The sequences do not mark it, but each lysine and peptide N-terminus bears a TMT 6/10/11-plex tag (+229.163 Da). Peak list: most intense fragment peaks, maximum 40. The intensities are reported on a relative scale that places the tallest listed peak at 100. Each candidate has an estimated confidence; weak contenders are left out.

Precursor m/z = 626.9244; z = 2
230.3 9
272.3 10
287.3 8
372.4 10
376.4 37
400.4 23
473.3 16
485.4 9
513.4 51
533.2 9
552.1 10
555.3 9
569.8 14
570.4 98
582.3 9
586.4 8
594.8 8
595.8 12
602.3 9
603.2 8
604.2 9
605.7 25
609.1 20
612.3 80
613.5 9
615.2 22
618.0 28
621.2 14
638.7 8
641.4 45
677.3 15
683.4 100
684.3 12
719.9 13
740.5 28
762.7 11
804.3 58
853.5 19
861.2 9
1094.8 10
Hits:
* GLIVAPPK | 99%
PTMs: only the fixed ones | Elemental formula: C54[13C]8H107N11[15N]2O13 | Mass error: +1.8 ppm | Cleavages seen: 7 of 7 | Measured neutral mass: 1251.834 Da
Fragment assignments: 683.4 -> b5 | 570.4 -> y3 | 612.3 -> b4 | 513.4 -> b3 | 641.4 -> y4 | 376.4 -> y1 | 740.5 -> y5 | 618.0 -> parent-H2O^2+ | 400.4 -> b2 | 853.5 -> y6 | 473.3 -> y2 | 684.3 -> b5 isotope | 372.4 -> a2 | 613.5 -> b4 isotope | 485.4 -> a3 | 287.3 -> b1

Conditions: Protein cleavage by trypsin. These are CID spectra acquired on Orbitrap Fusion Lumos. The fragment scans are low resolution (about ±0.5 m/z).